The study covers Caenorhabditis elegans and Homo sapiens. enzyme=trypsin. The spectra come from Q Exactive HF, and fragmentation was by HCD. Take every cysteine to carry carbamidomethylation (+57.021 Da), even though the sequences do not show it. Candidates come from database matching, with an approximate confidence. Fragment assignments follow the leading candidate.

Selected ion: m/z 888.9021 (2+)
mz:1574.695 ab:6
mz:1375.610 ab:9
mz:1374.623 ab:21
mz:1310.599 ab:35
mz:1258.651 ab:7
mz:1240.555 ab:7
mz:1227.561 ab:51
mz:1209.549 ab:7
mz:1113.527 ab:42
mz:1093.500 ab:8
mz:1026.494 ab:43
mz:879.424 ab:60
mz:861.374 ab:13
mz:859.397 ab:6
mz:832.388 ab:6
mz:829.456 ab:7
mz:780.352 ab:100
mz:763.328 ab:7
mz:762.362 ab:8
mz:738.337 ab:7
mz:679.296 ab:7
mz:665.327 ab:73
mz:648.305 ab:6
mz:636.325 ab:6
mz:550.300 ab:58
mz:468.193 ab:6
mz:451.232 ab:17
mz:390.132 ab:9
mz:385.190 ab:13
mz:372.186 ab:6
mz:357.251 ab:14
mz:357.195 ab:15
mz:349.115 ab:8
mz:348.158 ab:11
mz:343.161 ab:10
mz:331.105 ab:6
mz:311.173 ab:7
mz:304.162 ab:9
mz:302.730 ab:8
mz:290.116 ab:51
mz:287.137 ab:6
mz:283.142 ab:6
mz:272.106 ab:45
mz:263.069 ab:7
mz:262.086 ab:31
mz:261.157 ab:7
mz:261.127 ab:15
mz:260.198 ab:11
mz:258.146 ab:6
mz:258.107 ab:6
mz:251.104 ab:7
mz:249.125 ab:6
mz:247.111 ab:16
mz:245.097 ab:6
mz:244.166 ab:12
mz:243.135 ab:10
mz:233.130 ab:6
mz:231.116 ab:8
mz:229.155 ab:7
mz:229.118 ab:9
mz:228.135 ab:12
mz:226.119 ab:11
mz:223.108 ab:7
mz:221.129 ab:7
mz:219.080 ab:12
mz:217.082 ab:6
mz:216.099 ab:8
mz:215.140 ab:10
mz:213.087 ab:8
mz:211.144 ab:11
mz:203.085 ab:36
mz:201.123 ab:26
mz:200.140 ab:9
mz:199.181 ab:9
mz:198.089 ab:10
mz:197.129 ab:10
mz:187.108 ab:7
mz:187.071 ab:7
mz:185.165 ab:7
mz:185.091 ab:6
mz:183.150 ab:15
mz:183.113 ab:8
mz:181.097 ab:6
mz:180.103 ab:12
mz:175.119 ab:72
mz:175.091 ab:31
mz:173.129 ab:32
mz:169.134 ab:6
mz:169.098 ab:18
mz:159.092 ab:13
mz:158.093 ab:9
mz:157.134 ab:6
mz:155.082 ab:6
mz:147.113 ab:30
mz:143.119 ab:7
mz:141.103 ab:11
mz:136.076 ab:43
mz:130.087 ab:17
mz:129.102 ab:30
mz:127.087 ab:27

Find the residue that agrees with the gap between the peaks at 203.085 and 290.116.
The gap amounts to 87.031; the matching residue is serine (S) at residue mass 87.032.

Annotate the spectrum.
175.119 y(1), 304.162 y(2), 451.232 y(3), 550.300 y(4), 665.327 y(5), 780.352 y(6), 879.424 y(7), 1026.494 y(8), 1113.527 y(9), 1227.561 y(10), 1374.623 y(11), 1574.695 y(13), 203.085 b(2), 290.116 b(3), 158.093 y(1)-NH3, 287.137 y(2)-NH3, 648.305 y(5)-NH3, 763.328 y(6)-NH3, 1209.549 y(10)-H2O, 1310.599 y(11)-CH4SO, 679.296 y(11)-NH3 2+, 272.106 b(3)-H2O, 385.190 b(4)-H2O, 175.091 a(2), 173.129 int SI-CO, 183.113 int SI-H2O, 201.123 int SI, 219.080 int MS, 261.127 int IM(ox), 262.086 int M(ox)N, 348.158 int SIM(ox)

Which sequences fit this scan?
AMSIM(ox)NSFVN(deam)DVFER
Reliability: high

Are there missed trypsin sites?
Count: 0.

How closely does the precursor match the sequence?
m/z (calc) = 888.9002; error = +2.1 ppm.

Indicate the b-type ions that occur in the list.
b2 and b3.